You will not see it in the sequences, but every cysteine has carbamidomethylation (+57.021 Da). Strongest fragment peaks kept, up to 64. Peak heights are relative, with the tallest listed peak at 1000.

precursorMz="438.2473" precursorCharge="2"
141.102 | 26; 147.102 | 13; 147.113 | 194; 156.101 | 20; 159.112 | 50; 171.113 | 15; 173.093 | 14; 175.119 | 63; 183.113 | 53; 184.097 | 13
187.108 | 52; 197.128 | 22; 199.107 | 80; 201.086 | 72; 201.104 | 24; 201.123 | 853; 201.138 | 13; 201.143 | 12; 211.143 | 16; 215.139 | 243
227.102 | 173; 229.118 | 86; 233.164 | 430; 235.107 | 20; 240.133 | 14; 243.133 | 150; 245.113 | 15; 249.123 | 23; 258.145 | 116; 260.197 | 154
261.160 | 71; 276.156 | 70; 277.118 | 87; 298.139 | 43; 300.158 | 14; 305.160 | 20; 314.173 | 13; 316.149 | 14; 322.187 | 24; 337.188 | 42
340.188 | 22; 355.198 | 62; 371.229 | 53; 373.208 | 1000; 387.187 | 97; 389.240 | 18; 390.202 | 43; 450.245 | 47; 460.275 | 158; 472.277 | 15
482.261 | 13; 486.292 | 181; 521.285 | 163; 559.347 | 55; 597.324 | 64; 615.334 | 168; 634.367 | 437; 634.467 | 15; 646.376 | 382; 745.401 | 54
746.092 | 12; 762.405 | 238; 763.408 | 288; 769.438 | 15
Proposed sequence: LFEIPEK (0.99)
Modified residues: none
Formula: C42H66N8O12
Theoretical neutral mass: 874.4800 Da
Matched intensity: 38%
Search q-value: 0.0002
From protein: Gamma-glutamylcyclotransferase (B9G79_12025, A0A1Z3N9T7)
Residues: 90-96
Taxon: Bdellovibrio bacteriovorus
Measured neutral mass: 874.480 Da
Order not fixed by the main ion series: none
What each peak is: {"y3": 373.208, "a2": 233.164, "y6": 762.405, "y1": 147.113, "y4": 486.292, "y5": 615.334, "y2-18": 258.145, "b2": 261.160, "y2": 276.156, "y5-18": 597.324, "y3-18": 355.198, "b3": 390.202, "int EIP": 340.188}

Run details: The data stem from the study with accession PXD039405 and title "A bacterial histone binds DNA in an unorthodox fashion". Sample details: organism: Bdellovibrio bacteriovorus; material: cells; extract: whole cell extract; method: Q Exactive, HCD, 120 min gradient. Enzymatic digestion was performed using trypsin. Dissociation method: HCD.